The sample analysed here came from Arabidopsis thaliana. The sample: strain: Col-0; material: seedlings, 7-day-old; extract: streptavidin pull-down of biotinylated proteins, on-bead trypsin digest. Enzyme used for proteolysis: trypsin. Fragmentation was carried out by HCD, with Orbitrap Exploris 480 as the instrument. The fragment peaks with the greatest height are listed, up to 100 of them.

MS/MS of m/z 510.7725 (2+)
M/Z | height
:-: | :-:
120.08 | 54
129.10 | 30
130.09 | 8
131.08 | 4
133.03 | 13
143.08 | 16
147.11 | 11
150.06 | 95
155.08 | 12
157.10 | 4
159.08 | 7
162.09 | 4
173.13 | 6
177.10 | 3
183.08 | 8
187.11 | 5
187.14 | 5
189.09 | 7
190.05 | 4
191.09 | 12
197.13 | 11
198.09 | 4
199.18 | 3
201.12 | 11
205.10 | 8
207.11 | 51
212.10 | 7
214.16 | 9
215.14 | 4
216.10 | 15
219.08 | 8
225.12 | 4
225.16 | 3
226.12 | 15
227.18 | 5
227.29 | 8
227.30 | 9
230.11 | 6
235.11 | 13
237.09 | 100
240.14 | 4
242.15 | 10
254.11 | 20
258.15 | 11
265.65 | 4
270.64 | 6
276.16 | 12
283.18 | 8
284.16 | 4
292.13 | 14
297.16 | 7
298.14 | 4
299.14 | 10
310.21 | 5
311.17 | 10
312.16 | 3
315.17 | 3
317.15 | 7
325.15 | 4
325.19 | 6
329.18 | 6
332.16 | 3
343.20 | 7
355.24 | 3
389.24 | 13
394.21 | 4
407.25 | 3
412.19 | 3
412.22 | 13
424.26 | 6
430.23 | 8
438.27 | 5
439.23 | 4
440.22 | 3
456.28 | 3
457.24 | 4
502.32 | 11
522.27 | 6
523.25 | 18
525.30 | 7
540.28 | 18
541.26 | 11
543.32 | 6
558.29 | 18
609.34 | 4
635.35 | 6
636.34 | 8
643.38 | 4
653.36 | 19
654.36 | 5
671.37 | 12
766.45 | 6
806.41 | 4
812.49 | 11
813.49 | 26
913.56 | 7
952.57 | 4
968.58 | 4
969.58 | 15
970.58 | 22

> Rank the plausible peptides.
QLSQTLISM (firm, 99%)

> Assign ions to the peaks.
y(2) (237.09); y(1) (150.06); b(6)-H2O (653.36); b(5) (558.29); b(5)-H2O (540.28); b(6) (671.37); b(5)-NH3 (541.26); b(3)-H2O (311.17); b(2) (242.15); internal-SQT-H2O (299.14); a(2) (214.16); y(2)-H2O (219.08); internal-LSQT (430.23); internal-SQT (317.15); internal-QTL (343.20); b(3) (329.18); internal-QTL-H2O (325.19); b(7)-H2O (766.45); b(4)-H2O (439.23); a(6) (643.38); b(4) (457.24); b(2)-NH3 (225.12); internal-QTLI (456.28); y(3)-H2O (332.16); b(4)-NH3 (440.22); b(3)-NH3 (312.16)

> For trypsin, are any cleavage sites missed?
No site was missed.

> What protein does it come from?
Acetyl-CoA carboxylase 1 (ACC1, Q38970), residues 1329 to 1337 (shared; other genes: 3).